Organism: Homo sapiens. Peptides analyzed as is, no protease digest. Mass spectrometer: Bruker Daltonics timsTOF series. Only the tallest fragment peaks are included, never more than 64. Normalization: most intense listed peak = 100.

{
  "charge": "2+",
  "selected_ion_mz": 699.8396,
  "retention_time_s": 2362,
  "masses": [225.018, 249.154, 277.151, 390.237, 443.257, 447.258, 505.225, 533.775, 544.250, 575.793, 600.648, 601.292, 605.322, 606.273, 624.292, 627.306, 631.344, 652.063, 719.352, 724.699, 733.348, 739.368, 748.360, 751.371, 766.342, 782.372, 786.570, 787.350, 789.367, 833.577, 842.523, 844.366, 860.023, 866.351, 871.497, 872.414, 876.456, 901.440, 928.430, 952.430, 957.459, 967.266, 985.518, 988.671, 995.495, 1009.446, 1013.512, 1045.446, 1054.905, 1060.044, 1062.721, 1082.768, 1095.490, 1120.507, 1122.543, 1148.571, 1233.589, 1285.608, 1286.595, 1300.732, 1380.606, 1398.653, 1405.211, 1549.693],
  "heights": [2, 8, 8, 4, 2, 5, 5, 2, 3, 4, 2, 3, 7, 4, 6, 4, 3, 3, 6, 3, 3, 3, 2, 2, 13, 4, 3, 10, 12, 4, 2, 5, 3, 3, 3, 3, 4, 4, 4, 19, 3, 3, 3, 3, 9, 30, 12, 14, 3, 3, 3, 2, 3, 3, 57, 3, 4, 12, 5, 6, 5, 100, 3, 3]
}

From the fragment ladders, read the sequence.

The neutral mass calculated from the precursor m/z 699.8396 and charge 2+ is 1397.665 Da.

y series read C-terminus first; origin at water plus a proton (19.018):
y? 766.342: +747.324 = a stretch of undetermined residues
y? 952.430: +186.088 = W
y? 1009.446: +57.016 = G
y? 1122.543: +113.097 = L/I
y? 1285.608: +163.065 = Y
From the last y ion to the intact peptide (MH+): 113.06 = L/I

From the N-terminus, the b series, with one proton (1.007) as its origin:
b2 277.151: +276.144 = possibly L/I + Y
b3 390.237: +113.086 = L/I
b4 447.258: +57.021 = G
b6 748.360: +301.102 = possibly D + W
b7 876.456: +128.096 = K
b8 1013.512: +137.056 = H
b10 1233.589: +220.077 = possibly G + Y
The whole peptide (MH+ - H2O) lies 147.07 above the last b ion, matching F

b 748.360 plus y 766.342 differs from the neutral mass plus two protons by 115.02 = D

So far the sequence reads LYLGWDKH<220.077>F, with masses in place of the unread parts. I and L are not distinguished.

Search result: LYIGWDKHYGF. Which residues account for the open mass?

The gap of 220.077 is YG, calculated 220.085.
Total: 1397.677 Da calculated, 1397.665 Da from the precursor.

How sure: 0.99
Annotation: {"a2+": 249.15, "b2+": 277.15, "b3+": 390.24, "b4+": 447.26, "y8++": 505.23, "int(DKHY)": 544.25, "b6+": 748.36, "y6+": 766.34, "b7+": 876.46, "y7+": 952.43, "a8+": 985.52, "b8-H2O+": 995.50, "y8+": 1009.45, "b8+": 1013.51, "y9+": 1122.54, "b10+": 1233.59, "y10+": 1285.61, "y10+ M+1": 1286.60}